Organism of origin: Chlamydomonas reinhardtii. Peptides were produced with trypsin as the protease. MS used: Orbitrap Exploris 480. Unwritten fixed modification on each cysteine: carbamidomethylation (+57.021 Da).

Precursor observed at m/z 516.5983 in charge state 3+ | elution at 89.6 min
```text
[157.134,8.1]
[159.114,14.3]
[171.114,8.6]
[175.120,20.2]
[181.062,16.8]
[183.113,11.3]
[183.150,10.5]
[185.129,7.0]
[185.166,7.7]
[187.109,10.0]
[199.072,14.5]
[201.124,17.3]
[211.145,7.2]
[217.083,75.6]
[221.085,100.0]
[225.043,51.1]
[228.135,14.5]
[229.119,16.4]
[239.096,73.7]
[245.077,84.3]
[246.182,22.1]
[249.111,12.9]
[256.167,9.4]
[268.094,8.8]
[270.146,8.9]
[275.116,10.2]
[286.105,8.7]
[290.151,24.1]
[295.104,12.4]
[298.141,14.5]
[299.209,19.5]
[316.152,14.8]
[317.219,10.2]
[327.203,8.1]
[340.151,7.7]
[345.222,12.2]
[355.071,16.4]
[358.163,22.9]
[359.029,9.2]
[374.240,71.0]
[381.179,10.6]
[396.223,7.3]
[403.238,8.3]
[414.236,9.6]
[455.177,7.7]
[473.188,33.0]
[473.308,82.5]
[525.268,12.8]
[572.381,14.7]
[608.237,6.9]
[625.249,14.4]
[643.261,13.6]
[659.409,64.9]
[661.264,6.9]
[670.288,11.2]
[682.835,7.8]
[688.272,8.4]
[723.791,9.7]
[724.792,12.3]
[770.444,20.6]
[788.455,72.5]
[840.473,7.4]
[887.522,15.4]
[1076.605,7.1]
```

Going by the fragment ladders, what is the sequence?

The precursor at m/z 516.5983 with charge 3+ has a neutral mass of 1546.773 Da.

y fragments, read from the C-terminus, starting with one water and one proton (19.018):
y2 246.182: +227.164 = possibly K + V (order not shown)
y3 317.219: +71.037 = A
y4 374.240: +57.021 = G
y5 473.308: +99.068 = V
y6 572.381: +99.073 = V
y7 659.409: +87.028 = S
y8 788.455: +129.046 = E
y9 887.522: +99.067 = V
Subtracting the last y ion from MH+: 660.26 = an open gap

We read the b series from the N-terminus, starting from a proton (1.007):
b2 245.077: +244.070 = possibly D + E, or M(+15.99) + P (order not shown)
b3 358.163: +113.086 = L/I
b4 473.188: +115.025 = D
b6 661.264: +188.076 = possibly G + M, or S + T (order not shown)

The steps fix <244.070>LD<188.076>VESVVGA<227.164>, where a mass stands for residues that they leave open. Mass does not tell L from I, so L stands for either.

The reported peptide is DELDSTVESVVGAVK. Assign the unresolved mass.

The gap of 244.070 is DE, calculated 244.070.
The gap of 188.076 is ST, calculated 188.080.
The gap of 227.164 is VK, calculated 227.163.
Its calculated mass is 1546.773 Da, and the precursor gives 1546.773.

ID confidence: 99%
Annotation: 159.114 is y3^2+, 171.114 is AV internal, 183.113 is TV-H2O internal, 187.109 is SV internal, 201.124 is TV internal, 217.083 is a2, 228.135 is VGA internal, 229.119 is LD internal, 245.077 is b2, 246.182 is y2, 256.167 is VVG internal, 298.141 is LDS-H2O internal, 299.209 is y3-H2O, 316.152 is LDS internal, 317.219 is y3, 327.203 is VVGA internal, 340.151 is b3-H2O, 358.163 is b3, 374.240 is y4, 455.177 is b4-H2O, 473.188 is b4, 473.308 is y5, 572.381 is y6, 643.261 is b6-H2O, 659.409 is y7, 661.264 is b6, 770.444 is y8-H2O, 788.455 is y8, 887.522 is y9